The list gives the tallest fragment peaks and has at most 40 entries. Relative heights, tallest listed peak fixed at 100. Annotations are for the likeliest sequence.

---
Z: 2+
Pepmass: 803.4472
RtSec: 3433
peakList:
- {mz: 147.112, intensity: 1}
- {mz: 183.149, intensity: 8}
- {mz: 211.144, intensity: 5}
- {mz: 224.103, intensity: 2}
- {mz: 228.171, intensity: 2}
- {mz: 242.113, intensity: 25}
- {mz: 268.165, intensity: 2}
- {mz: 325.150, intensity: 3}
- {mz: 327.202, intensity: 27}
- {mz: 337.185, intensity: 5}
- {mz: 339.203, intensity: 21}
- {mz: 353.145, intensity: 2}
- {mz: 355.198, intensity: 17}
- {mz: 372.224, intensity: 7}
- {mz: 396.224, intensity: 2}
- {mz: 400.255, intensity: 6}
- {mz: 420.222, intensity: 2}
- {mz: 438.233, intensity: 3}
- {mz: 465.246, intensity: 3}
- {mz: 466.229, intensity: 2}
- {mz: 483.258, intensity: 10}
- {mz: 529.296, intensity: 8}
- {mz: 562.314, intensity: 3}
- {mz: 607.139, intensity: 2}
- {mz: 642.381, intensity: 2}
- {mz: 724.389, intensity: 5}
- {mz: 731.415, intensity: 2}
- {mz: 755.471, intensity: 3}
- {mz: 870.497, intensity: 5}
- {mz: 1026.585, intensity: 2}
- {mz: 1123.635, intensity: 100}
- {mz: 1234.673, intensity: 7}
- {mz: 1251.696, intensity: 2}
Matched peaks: none
Putative IDs: none found
Precursor neutral mass: 1604.880 Da

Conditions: Material from Saccharomyces cerevisiae was analysed. The sample: strain: BY4741; material: cells; genotype: wild type (untagged); treatment: untagged control; extract: IgG affinity purification of translating ribosomes (sel-TRAP). Digestion enzyme: trypsin. Instrument: Q Exactive, HCD.